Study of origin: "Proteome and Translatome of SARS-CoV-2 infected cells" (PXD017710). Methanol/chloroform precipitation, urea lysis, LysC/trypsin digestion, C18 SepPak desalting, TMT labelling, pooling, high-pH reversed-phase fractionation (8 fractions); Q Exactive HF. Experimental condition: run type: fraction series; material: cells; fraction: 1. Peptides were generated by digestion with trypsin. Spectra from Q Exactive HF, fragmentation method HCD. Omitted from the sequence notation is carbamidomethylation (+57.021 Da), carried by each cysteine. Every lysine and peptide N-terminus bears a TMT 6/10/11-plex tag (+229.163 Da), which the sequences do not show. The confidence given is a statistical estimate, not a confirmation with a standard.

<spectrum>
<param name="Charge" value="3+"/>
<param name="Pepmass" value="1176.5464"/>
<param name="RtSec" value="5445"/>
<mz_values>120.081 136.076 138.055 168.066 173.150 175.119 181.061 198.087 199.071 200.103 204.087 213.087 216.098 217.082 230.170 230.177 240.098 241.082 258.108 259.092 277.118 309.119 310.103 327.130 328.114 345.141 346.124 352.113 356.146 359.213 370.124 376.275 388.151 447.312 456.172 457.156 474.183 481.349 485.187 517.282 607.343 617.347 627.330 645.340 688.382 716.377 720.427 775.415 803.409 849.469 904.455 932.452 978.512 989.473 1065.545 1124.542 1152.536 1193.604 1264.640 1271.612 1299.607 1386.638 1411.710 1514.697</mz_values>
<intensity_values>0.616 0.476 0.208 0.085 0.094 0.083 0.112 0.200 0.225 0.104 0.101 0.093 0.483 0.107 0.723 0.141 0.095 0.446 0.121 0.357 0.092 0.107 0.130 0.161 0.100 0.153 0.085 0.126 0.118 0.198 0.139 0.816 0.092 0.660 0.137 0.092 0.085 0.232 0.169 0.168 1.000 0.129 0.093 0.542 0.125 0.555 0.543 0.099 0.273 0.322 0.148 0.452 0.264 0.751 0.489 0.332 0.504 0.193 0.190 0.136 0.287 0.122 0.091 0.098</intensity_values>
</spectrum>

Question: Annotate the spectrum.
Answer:
376.275 → y1
447.312 → y2
607.343 → y3
720.427 → y4
849.469 → y5
978.512 → y6
1065.545 → y7
1193.604 → y8
1264.640 → y9
1411.710 → y10
359.213 → b1
517.282 → b3
645.340 → b4
716.377 → b5
803.409 → b6
932.452 → b7
989.473 → b8
1152.536 → b9
1299.607 → b10
1386.638 → b11
1514.697 → b12
627.330 → b4-H2O
617.347 → a4
688.382 → a5
775.415 → a6
904.455 → a7
1124.542 → a9
1271.612 → a10
198.087 → int SQ-H2O
199.071 → int SE-H2O
200.103 → int QA
216.098 → int SQ
217.082 → int SE
240.098 → int QE-H2O
241.082 → int EE-H2O
258.108 → int QE
259.092 → int EE
277.118 → int EF
327.130 → int SQE-H2O
328.114 → int SEE-H2O
345.141 → int SQE
346.124 → int SEE
474.183 → int SQEE
120.081 → immonium F
136.076 → immonium Y
230.170 → whole tag

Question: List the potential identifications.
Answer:
1. EGTQASEGYFSQSQEEEFAQSEELCAK (prob. 99%)

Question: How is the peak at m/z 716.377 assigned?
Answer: It is b5 at m/z 716.377: the first 5 residues (EGTQA), charge 1+.

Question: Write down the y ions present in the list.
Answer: y1, y2, y3, y4, y5, y6, y7, y8, y9 and y10.

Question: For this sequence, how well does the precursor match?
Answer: Calculation gives m/z 1176.5435, hence an error of +2.4 ppm.